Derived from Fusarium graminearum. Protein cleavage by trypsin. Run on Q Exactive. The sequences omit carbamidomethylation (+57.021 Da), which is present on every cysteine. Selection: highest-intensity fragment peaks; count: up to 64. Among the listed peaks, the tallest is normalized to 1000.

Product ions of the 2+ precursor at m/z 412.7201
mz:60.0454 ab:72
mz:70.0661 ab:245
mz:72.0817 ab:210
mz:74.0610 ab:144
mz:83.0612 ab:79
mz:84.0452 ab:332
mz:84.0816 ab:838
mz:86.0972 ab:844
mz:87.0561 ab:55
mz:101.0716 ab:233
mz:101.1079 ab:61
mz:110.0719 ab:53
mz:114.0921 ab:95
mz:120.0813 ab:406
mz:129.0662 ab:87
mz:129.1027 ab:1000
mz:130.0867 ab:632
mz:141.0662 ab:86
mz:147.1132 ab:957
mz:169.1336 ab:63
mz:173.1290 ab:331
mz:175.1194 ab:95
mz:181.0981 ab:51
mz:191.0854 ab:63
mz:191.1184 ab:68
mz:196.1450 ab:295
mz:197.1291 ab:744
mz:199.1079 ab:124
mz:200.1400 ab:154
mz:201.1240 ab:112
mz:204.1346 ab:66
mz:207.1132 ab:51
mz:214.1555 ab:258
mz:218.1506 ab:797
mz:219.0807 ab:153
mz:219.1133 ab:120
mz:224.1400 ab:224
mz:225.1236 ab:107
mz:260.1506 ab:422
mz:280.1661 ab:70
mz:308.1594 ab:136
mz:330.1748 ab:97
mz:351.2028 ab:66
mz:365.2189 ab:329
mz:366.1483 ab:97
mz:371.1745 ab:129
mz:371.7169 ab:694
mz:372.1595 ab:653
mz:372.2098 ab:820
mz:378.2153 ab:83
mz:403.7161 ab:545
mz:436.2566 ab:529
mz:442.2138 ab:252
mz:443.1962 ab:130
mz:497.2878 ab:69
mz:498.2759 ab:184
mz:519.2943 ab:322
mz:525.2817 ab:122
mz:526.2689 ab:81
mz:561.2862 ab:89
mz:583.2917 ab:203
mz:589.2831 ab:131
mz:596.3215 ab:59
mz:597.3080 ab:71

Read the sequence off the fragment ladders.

The 2+ precursor ion, m/z 412.7201, has neutral mass 823.426 Da.

Series: y; read from: C-terminus; start: water plus a proton (19.018):
y1 147.1132: +128.0954 = K
y2 218.1506: +71.0374 = A
y3 365.2189: +147.0683 = F
y4 436.2566: +71.0377 = A
y5 583.2917: +147.0351 = M(+15.99)
Delta mass, final y ion to intact peptide (MH+): 241.14 = tentatively L/I + Q, order unknown

Combined: <gap 241.14>M[+15.9949]AFAK. These steps give only the mass of each gap.

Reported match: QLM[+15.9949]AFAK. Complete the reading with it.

QL accounts for the 241.14 gap (calc. 241.143).
Calculated mass 823.426 Da; observed 823.426 Da.

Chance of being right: 99%
Fragment matches: 147.1132 -> y(1), 218.1506 -> y(2), 365.2189 -> y(3), 436.2566 -> y(4), 583.2917 -> y(5), 129.1027 -> y(1)-H2O, 130.0867 -> y(1)-NH3, 200.1400 -> y(2)-H2O, 201.1240 -> y(2)-NH3, 519.2943 -> y(5)-CH4SO, 224.1400 -> b(2)-H2O, 225.1236 -> b(2)-NH3, 371.1745 -> b(3)-H2O, 372.1595 -> b(3)-NH3, 442.2138 -> b(4)-H2O, 443.1962 -> b(4)-NH3, 589.2831 -> b(5)-H2O, 101.0716 -> a(1), 214.1555 -> a(2), 403.7161 -> precursor-H2O^2+, 191.0854 -> internal M[+15.9949]A-CO, 191.1184 -> internal AF-CO, 219.0807 -> internal M[+15.9949]A, 219.1133 -> internal AF, 366.1483 -> internal M[+15.9949]AF, 84.0452 -> imm(Q-NH3), 84.0816 -> imm(K-NH3), 86.0972 -> imm(L/I), 101.1079 -> imm(K), 120.0813 -> imm(F)